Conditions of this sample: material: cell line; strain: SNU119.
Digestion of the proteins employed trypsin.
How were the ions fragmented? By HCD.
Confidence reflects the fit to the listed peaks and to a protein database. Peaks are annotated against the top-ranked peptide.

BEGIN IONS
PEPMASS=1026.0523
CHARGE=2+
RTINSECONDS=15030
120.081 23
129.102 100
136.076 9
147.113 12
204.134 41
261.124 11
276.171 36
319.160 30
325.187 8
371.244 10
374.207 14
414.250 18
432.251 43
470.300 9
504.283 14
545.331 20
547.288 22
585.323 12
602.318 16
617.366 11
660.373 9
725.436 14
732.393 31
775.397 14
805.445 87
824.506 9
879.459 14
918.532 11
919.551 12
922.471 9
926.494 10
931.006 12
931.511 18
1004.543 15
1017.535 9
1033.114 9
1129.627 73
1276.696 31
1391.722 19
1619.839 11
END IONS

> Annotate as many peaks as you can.
147.113 → y1 +K
204.134 → y2 +G
319.160 → y3 +D
545.331 → y5 +LL
805.445 → y7 +PY
918.532 → y8 +L
1129.627 → y10 +PN
1276.696 → y11 +F
1391.722 → y12 +D
931.006 → y16^2+
547.288 → b4
660.373 → b5 +L
775.397 → b6 +D
922.471 → b7 +F
1619.839 → b13
129.102 → y1-18
414.250 → b3-18
1017.535 → precursor-17^2+
261.124 → int. PY
325.187 → int. PNL
374.207 → int. LPY
470.300 → int. KLDL
602.318 → int. PYLLD
120.081 → imm(F)
136.076 → imm(Y)
931.511 → y16^2+ isotope

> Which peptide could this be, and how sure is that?
(+43.01)-FKLDLDFPNLPYLLDGK
Confidence: very high